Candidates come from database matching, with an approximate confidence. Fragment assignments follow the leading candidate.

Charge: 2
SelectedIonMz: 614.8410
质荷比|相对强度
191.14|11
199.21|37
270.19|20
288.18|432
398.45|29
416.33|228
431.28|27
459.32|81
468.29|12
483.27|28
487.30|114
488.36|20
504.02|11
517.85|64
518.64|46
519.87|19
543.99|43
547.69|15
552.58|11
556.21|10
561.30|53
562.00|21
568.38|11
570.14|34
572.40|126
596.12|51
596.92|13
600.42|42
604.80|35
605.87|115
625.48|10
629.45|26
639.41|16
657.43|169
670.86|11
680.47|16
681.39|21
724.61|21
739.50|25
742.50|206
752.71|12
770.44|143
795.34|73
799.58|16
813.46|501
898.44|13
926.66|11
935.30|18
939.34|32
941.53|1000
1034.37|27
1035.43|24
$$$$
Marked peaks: y2 191.14 | y3 288.18 | y4 416.33 | y5 487.30 | y6 600.42 | y7 657.43 | y8 770.44 | y11 2+ 543.99 | b5 459.32 | b6 572.40 | b7 629.45 | b8 742.50 | b9 813.46 | b10 941.53 | y3-H2O 270.19 | b9-H2O 795.34 | a5 431.28 | p-H2O 2+ 605.87 | y5 iso1 488.36
Proposed peptide: AAC[Carbamidomethyl]GVIGLAKPTA (0.99)
Mods: carbamidomethylation on C3
Chemical formula: C53H93N15O16S
Mass error: +2.4 ppm
Share of listed intensity explained: 81%
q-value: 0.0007
Protein: Superoxide dismutase [Cu-Zn] (M408DRAFT_15679, A0A0C3BF15)
Organism: Serendipita vermifera
Precursor neutral mass: 1227.667 Da
Order not shown by the fragments: C3-V5, T12-A13

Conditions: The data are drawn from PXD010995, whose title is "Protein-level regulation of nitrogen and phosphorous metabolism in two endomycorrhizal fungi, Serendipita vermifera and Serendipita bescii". Sample organism: Serendipita vermifera MAFF 305830. Proteolytic enzyme: trypsin. Low-resolution MS/MS; allow 0.5 m/z on fragment masses.